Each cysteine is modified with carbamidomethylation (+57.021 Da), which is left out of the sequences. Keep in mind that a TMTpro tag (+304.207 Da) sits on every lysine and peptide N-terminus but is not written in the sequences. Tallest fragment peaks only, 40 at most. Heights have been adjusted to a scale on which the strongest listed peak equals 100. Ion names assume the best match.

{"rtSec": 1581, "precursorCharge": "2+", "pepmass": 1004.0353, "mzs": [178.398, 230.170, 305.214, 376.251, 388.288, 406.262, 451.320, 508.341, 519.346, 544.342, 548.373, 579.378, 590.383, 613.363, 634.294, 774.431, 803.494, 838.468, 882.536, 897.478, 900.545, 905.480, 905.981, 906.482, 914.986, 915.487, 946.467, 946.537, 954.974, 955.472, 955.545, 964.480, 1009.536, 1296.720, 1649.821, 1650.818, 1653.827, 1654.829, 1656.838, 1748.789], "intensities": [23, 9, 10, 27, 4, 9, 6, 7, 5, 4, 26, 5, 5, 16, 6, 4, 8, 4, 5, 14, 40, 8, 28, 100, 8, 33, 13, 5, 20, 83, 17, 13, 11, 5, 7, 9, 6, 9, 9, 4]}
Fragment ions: y1 +K = 451.32; y2 +P = 548.37; y5 +PGT = 803.49; y6 +P = 900.55; y11 = 1296.72; b1 +A = 376.25; b3 +PA = 544.34; y6-H2O = 882.54; b4-H3PO4 = 613.36; b7-H3PO4 = 838.47; b9-H3PO4 = 1009.54; tag ion = 305.21
Possible sequences: {"APAS(+79.97)PGAGNPPGTPK": "confident"}
Mods: phosphorylation on S4; Molecular formula: C73[13C]14H142N19[15N]4O28P; Monoisotopic mass: 2006.0483 Da; Mass error: +3.8 ppm; Matched intensity: 26%; Bond coverage: 7 of 14; Organism: Homo sapiens; Stretches of unproven order: P2-A3, P5-N9, P11-T13

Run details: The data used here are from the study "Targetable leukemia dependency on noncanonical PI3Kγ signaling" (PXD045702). Source species: Homo sapiens. Experimental condition: extract: phosphopeptide enrichment (Fe-NTA). Digestion enzyme: trypsin. MS/MS on Orbitrap Fusion Lumos, fragmentation by HCD.